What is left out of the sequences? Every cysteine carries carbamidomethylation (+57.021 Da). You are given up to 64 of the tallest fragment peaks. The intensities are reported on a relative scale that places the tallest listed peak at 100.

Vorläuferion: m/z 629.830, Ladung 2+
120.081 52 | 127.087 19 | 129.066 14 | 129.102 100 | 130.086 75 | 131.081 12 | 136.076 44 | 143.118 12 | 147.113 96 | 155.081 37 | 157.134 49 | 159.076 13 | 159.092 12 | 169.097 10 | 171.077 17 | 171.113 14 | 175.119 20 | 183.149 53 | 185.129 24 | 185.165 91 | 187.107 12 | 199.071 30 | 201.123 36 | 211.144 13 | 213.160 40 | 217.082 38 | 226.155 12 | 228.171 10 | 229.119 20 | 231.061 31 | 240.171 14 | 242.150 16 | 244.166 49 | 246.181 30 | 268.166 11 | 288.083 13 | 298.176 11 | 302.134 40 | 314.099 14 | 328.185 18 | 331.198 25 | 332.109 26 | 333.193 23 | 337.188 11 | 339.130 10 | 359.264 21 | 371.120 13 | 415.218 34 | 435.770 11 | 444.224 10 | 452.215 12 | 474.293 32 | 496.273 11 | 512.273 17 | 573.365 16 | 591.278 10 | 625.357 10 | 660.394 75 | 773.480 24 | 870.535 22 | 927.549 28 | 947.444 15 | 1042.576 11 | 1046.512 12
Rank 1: TDDGPISVDLVK
Probability correct: 99%
Modifications: none; Calculated mass: 1257.6452 Da; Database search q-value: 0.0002; Protein match: Lipoprotein (TDE_0186, Q73RA5); Location: 271-282; Species: Treponema denticola; Precursor neutral mass: 1257.645 Da; Order not fixed by the main ion series: T1-D2
Identified fragments: 129.102: y1-H2O, 147.113: y1, 130.086: y1-NH3, 660.394: y6, 302.134: internal SVD, 217.082: b2, 415.218: internal ISVD, 474.293: y4, 246.181: y2, 199.071: b2-H2O, 927.549: y9, 332.109: b3, 773.480: y7, 870.535: y8, 359.264: y3, 328.185: internal VDL, 512.273: internal PISVD, 573.365: y5, 314.099: b3-H2O, 288.083: internal DDG, 371.120: b4-H2O, 298.176: internal PIS, 435.770: y8^2+, 268.166: internal GPI, 1042.576: y10, 625.357: internal PISVDL, 228.171: y2-H2O

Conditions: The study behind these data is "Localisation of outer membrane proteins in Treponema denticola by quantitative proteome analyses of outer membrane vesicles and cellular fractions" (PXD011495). The material is from Treponema denticola ATCC 35405. Recorded for this sample: strain: ATCC 35405. Digestion protease: trypsin. Source instrument: Q Exactive.